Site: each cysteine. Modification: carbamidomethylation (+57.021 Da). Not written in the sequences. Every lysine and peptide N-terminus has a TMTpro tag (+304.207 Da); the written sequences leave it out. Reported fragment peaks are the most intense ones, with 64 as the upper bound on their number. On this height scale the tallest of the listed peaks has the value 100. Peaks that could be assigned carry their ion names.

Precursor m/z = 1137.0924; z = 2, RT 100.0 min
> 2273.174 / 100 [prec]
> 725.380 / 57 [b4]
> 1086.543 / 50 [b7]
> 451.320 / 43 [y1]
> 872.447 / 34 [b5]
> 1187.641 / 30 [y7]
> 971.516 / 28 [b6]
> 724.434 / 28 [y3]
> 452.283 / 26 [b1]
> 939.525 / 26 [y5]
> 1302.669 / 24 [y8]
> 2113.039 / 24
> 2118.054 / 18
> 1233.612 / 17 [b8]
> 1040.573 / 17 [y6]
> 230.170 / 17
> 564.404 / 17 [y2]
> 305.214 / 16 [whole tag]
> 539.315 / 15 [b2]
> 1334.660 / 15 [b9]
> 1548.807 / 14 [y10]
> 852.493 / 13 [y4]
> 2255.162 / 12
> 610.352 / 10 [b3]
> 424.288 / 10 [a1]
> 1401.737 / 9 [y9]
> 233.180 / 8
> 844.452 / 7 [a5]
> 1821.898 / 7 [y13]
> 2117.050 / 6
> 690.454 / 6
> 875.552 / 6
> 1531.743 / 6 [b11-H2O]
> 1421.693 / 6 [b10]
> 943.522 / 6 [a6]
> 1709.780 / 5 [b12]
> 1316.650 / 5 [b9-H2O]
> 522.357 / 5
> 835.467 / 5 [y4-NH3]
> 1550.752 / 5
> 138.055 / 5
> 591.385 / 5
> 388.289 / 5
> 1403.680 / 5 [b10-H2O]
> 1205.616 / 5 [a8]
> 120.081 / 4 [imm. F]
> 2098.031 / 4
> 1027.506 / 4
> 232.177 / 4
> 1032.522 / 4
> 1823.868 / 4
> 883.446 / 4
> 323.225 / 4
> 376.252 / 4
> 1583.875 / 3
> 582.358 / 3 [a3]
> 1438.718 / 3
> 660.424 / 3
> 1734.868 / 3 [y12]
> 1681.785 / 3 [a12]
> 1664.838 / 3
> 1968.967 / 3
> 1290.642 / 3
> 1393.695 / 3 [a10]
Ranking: {"FSADFVDFTSQCLK": "secure, 99%"}
PTMs: only the fixed ones | Formula: C91[13C]14H159N19[15N]4O30S | Calculated mass: 2272.1695 Da | Share of listed intensity explained: 80% | Bond coverage: 13 of 13 | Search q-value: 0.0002 | Protein's organism: Rattus norvegicus | Observed mass: 2272.170 Da | Residues whose order the peaks leave open: none

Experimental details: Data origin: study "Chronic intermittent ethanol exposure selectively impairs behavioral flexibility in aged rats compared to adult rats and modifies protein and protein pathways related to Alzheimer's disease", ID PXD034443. Organism: Rattus norvegicus. Sample conditions: material: hippocampus; time: young adult (8 weeks old at start); tmt mix: ethanol gavage and water gavage rats; fraction: 9. Proteins were subjected to digestion with trypsin. The measurements were made on Q Exactive HF.